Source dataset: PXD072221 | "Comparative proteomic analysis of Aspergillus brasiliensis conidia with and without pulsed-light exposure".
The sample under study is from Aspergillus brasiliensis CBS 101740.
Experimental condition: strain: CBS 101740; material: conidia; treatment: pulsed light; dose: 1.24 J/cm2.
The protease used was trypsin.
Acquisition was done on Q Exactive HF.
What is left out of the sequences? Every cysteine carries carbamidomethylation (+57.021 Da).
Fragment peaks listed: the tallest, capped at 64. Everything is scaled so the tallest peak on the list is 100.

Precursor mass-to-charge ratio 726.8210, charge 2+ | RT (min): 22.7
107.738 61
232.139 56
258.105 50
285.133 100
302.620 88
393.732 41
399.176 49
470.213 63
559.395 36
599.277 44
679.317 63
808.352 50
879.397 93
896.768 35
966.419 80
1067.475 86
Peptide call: AGEQTSAESW(ox)GTGR (likely, 70%) or anything else (long shot, 30%)
Precursor neutral mass: 1451.627 Da
Peak identities:
- 232.139: y2
- 258.105: b3
- 679.317: y6
- 808.352: y7
- 879.397: y8
- 966.419: y9
- 1067.475: y10